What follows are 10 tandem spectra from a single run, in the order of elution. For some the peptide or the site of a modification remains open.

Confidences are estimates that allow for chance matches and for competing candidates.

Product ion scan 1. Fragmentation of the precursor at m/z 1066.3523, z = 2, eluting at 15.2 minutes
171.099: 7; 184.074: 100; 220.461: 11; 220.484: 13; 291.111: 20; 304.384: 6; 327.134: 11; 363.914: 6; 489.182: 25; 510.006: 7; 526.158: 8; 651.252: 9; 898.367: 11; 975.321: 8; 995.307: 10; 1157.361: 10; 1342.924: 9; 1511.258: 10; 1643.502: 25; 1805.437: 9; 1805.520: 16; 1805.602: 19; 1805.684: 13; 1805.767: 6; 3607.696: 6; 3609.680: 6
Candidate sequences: no reliable match
Observed mass: 2130.690 Da

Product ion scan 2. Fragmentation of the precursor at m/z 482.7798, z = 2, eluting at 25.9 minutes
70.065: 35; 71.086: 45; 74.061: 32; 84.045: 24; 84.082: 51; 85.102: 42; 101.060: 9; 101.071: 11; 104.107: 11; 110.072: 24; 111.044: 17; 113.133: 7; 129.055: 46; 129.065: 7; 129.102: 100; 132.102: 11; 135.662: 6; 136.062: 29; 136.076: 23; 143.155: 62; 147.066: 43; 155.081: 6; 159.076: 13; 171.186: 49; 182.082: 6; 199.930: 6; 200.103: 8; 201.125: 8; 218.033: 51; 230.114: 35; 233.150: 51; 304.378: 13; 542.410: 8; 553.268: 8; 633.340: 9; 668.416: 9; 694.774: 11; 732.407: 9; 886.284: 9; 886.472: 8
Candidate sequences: no reliable match
Observed mass: 963.545 Da

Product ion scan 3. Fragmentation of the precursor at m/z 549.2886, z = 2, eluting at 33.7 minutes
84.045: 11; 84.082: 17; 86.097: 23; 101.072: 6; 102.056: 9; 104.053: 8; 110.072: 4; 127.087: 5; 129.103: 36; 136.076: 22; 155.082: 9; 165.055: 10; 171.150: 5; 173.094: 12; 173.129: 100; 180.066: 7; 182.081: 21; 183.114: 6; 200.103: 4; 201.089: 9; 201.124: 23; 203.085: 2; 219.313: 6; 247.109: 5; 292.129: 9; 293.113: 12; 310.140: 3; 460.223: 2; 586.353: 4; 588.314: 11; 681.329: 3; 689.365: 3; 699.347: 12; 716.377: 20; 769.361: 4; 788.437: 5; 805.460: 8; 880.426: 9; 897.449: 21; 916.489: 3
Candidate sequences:
- SIKKEMAQY: 95%
Formula: C48H80N12O15S
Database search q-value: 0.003
Observed mass: 1096.563 Da
Stretches of unproven order: S1-I2, K4-E5, M6-A7
Matched peaks:
imm(E-H2O): 84.05
imm(K-NH3): 84.08
imm(L/I): 86.10
imm(Q): 101.07
imm(E): 102.06
imm(M): 104.05
imm(Y): 136.08
a2: 173.13
y1: 182.08
b2-H2O: 183.11
AQ internal: 200.10
b2: 201.12
MA internal: 203.09
y2-H2O: 292.13
y2-NH3: 293.11
y2: 310.14
KEMA internal: 460.22
b5: 586.35
y6: 769.36
b7: 788.44
y7-NH3: 880.43
y7: 897.45
b8: 916.49

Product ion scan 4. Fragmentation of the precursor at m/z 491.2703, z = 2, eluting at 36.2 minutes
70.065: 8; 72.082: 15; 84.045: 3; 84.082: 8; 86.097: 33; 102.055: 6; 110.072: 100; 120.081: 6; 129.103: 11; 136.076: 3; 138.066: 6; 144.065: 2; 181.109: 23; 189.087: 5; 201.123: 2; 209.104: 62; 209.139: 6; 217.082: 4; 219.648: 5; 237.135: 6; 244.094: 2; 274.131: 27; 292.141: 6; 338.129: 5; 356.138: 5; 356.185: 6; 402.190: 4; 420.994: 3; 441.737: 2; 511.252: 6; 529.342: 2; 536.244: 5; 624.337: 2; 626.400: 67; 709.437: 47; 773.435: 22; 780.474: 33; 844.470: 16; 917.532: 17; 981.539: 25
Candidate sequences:
- HAM(ox)PIGRIA: 90%
Formula: C42H72N14O11S
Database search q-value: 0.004
Observed mass: 980.526 Da
Stretches of unproven order: I5-A9
Matched peaks:
imm(P): 70.07
imm(L/I): 86.10
imm(H): 110.07
a2: 181.11
b2: 209.10
b3-CH4SO: 292.14
b3-H2O: 338.13
b3: 356.14
y5: 529.34
y6: 626.40
y7-CH4SO: 709.44
y7: 773.44
y8-CH4SO: 780.47
y8: 844.47

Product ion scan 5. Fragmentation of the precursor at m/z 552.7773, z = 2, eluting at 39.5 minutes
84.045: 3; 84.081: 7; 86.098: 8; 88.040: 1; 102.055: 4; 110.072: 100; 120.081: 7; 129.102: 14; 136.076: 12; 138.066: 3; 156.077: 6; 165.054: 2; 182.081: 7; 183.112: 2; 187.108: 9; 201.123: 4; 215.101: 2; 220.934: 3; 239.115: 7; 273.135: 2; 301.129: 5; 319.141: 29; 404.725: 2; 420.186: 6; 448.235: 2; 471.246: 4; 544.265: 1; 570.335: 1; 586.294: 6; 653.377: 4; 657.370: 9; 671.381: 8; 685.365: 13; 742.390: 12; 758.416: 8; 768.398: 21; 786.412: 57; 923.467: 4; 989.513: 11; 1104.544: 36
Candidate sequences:
- DVRSQVTHY: 98%
Formula: C47H73N15O16
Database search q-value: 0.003
Observed mass: 1103.540 Da
Stretches of unproven order: R3-Q5
Matched peaks:
imm(Q-NH3): 84.05
a1: 88.04
imm(H): 110.07
imm(Y): 136.08
y1: 182.08
VT-H2O internal: 183.11
a2: 187.11
VT internal: 201.12
b2: 215.10
TH internal: 239.12
y2-H2O: 301.13
y2: 319.14
y3: 420.19
precursor-NH3(2+): 544.27
b5: 586.29
a6: 657.37
b6: 685.37
a7: 758.42
b7-H2O: 768.40
b7: 786.41
b8: 923.47
y8: 989.51
precursor: 1104.54

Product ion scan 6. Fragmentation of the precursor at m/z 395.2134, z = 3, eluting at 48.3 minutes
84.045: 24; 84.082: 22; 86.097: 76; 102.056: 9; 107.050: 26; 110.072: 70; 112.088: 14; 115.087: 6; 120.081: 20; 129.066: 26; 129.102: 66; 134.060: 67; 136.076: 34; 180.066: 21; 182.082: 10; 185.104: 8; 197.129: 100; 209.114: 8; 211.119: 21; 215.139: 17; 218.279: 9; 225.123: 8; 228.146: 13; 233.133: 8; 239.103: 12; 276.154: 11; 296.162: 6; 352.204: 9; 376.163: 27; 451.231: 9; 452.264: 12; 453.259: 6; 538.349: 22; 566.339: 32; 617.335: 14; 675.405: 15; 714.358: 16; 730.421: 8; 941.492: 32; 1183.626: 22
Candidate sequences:
- EIARPQIHGY: 98%
Formula: C53H82N16O15
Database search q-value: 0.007
Observed mass: 1182.618 Da
Stretches of unproven order: E1-I2, A3-R4, P5-I7
Matched peaks:
imm(E-H2O): 84.05
imm(L/I): 86.10
a1: 102.06
imm(H): 110.07
imm(R-NH3): 112.09
imm(Y): 136.08
y1: 182.08
a2: 215.14
b2-H2O: 225.12
y2: 239.10
b3-H2O: 296.16
y3: 376.16
b4-H2O: 452.26
ARPQ internal: 453.26
y6: 714.36
y8: 941.49
precursor: 1183.63

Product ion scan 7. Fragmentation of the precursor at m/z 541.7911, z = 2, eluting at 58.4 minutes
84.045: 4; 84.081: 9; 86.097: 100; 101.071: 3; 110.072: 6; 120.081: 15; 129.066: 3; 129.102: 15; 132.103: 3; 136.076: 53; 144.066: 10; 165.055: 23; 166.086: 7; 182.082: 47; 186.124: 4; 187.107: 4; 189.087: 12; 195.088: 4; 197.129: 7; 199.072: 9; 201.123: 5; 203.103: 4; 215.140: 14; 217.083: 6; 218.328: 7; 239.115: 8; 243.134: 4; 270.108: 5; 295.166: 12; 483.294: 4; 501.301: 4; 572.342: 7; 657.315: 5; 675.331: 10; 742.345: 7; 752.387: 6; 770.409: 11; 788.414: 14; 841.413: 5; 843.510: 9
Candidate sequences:
- DTAGKTTILY: 90%
Formula: C48H79N11O17
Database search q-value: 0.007
Observed mass: 1081.568 Da
Stretches of unproven order: D1-T2, A3-T7
Matched peaks:
imm(K-NH3): 84.08
imm(L/I): 86.10
AG-CO internal: 101.07
AG internal: 129.07
imm(Y): 136.08
y1: 182.08
GK internal: 186.12
a2: 189.09
TI-H2O internal: 197.13
b2-H2O: 199.07
TT internal: 203.10
TI internal: 215.14
b2: 217.08
b3-H2O: 270.11
y2: 295.17
b7-H2O: 657.32
b7: 675.33
b8-H2O: 770.41
b8: 788.41

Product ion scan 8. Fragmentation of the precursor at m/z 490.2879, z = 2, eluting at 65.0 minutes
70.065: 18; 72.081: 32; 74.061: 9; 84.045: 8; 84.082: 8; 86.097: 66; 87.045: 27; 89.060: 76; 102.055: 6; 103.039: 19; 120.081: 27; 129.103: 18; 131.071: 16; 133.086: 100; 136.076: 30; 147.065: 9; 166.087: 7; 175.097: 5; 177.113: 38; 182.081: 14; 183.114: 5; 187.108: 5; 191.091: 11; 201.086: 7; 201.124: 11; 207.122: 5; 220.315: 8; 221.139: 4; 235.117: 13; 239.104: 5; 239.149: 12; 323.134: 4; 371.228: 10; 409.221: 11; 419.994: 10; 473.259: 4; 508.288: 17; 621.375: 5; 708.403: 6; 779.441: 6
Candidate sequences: not identified
Observed mass: 978.561 Da

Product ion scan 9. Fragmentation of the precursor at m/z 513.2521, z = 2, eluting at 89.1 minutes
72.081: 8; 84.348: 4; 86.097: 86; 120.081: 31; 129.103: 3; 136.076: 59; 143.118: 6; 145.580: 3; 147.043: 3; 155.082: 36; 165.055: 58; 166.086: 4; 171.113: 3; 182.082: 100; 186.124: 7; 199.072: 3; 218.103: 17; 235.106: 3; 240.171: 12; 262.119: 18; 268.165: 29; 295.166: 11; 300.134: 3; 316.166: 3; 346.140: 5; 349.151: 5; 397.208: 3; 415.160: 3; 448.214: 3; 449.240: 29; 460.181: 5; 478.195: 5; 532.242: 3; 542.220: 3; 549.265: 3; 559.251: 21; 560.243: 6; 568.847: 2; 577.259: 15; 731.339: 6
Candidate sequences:
- ESFNVPGLY: 90%
Formula: C48H68N10O15
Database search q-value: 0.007
Observed mass: 1024.490 Da
Stretches of unproven order: E1-N4, P6-G7
Matched peaks:
imm(V): 72.08
imm(L/I): 86.10
imm(F): 120.08
imm(Y): 136.08
GL-CO internal: 143.12
PG internal: 155.08
GL internal: 171.11
y1: 182.08
b2-H2O: 199.07
FN internal: 262.12
PGL internal: 268.17
y2: 295.17
b3-H2O: 346.14
SFN internal: 349.15
y4: 449.24
b4-H2O: 460.18
b4: 478.20
a5: 549.27
b5-H2O: 559.25
b5: 577.26
b7: 731.34

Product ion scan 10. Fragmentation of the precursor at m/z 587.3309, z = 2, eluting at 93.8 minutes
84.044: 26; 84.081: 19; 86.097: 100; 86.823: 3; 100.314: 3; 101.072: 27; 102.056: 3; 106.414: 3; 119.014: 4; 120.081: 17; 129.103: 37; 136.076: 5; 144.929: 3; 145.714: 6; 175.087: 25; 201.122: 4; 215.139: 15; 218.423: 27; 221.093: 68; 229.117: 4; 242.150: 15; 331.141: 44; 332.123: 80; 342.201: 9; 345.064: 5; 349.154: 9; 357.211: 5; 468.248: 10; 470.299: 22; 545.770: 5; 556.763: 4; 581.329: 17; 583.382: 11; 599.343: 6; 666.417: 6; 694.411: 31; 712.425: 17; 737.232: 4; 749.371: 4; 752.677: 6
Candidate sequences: not identified
Observed mass: 1172.647 Da

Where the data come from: Organism of origin: Homo sapiens. Undigested sample; no protease applied. The instrument used was orbitrap.